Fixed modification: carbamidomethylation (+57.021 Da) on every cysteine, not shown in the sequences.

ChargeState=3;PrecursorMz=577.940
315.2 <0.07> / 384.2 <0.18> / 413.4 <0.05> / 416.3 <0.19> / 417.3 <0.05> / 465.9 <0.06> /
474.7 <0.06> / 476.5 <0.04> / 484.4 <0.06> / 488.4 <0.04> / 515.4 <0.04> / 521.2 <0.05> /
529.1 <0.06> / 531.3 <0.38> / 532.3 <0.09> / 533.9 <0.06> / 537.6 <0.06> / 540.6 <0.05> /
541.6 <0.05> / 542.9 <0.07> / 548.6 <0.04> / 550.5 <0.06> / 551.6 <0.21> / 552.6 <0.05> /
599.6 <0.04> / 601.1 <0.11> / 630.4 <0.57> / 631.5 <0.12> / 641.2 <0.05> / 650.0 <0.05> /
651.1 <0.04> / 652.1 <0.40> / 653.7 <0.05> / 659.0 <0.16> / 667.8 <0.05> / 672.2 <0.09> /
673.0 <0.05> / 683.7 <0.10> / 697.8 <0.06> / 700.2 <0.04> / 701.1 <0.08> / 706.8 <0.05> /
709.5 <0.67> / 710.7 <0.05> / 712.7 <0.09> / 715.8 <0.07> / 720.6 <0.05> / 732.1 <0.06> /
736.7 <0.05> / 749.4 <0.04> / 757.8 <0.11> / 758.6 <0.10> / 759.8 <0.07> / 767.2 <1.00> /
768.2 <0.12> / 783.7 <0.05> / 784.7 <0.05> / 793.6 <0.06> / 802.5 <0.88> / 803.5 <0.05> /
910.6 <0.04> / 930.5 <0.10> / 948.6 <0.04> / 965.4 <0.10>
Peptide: KAN(deam)DGEWYHVDIQR, 95%
Mods: deamidation on N3
Elemental formula: C76H110N22O25
Calculated mass: 1730.8012 Da
Intensity explained: 67%
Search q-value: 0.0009
Peak annotations: 315.2 is b3 | 384.2 is y6^2+ | 416.3 is y3 | 417.3 is y3 iso1 | 465.9 is y7^2+ | 531.3 is y4 | 532.3 is y4 iso1 | 551.6 is b9^2+ | 601.1 is b10^2+ | 630.4 is y5 | 631.5 is y5 iso1 | 652.1 is y10^2+ | 659.0 is b11^2+ | 709.5 is y11^2+ | 749.4 is y6-H2O | 767.2 is y12^2+ | 802.5 is y13^2+ | 930.5 is y7 | 965.4 is b8

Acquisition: Organisms in this study: Mus musculus and Rattus norvegicus. Sample conditions: material: brain membrane fraction; treatment: affinity purification with anti-NRX3; method: Orbitrap Elite, CID top10. Protease: trypsin. Fragmentation = CID. Fragments were measured at unit resolution, so match them within 0.5 m/z.